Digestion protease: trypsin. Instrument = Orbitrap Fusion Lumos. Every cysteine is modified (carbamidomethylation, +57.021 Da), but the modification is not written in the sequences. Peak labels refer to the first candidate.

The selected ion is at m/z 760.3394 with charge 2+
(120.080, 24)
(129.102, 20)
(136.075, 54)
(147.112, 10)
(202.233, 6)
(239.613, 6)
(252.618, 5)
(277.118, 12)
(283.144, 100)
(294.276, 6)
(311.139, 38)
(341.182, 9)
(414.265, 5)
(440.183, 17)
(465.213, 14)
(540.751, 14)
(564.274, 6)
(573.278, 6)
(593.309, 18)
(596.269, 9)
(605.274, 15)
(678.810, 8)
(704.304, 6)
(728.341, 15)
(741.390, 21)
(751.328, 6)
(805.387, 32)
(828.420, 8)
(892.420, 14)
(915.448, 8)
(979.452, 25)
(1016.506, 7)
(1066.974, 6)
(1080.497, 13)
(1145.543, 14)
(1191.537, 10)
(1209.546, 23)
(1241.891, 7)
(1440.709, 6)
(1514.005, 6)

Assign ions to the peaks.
{"147.112": "y1", "465.213": "y4", "593.309": "y5", "805.387": "y7", "892.420": "y8", "979.452": "y9", "1080.497": "y10", "540.751": "y10(2+)", "1209.546": "y11", "605.274": "y11(2+)", "678.810": "y12(2+)", "311.139": "b2", "440.183": "b3", "129.102": "y1-H2O", "741.390": "y7-CH4SO", "828.420": "y8-CH4SO", "915.448": "y9-CH4SO", "1016.506": "y10-CH4SO", "1145.543": "y11-CH4SO", "1191.537": "y11-H2O", "573.278": "y11-CH4SO(2+)", "596.269": "y11-H2O(2+)", "283.144": "a2", "728.341": "parent-CH4SO(2+)", "751.328": "parent-H2O(2+)", "277.118": "int(FE)", "341.182": "int(PDK)", "120.080": "imm F", "136.075": "imm Y"}

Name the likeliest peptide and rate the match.
YFETSSPDKGM[Oxidation]NK [99%]

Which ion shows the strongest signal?
The ion at m/z 283.144 is a2, corresponding to the first 2 residues (YF), charge 1+, minus CO.

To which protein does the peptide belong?
Hemin receptor (CTM58_03775, A0A2M8TTK2), residues 389 to 401 (shared; other genes: 11).